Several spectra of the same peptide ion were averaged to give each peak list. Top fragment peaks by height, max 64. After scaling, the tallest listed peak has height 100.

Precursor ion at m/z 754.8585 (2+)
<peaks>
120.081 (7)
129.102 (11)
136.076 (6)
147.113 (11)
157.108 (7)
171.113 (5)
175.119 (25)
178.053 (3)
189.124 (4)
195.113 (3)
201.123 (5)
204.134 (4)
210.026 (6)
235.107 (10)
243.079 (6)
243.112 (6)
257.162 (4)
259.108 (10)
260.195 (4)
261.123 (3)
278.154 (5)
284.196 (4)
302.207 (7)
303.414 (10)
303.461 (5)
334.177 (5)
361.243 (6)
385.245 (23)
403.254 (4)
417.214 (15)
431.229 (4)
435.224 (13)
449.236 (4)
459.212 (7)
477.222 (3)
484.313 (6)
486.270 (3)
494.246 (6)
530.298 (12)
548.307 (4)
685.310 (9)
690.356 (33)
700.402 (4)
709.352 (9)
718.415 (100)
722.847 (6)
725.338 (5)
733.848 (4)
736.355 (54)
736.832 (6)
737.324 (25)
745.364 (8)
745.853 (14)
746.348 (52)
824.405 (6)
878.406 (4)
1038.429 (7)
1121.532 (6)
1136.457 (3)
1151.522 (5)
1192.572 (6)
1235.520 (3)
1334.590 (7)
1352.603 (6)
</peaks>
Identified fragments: 175.12 y1 +R, 824.41 y7, 477.22 y8(2+) +E, 1121.53 y10 +PA, 1192.57 y11 +A, 1352.60 y12 +C(cam), 685.31 b6, 1136.46 b10, 1235.52 b11 +V, 1334.59 b12 +V, 157.11 y1-18, 257.16 y2-17, 745.85 p-18(2+), 746.35 p-17(2+), 120.08 immonium F
Candidates: {"RC(cam)APAESC(cam)GFVVR": "99%"}
Formula: C62H101N21O19S2; Cleavages seen: 8 of 12

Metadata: Sample: Escherichia coli. Spectra were acquired by HCD fragmentation.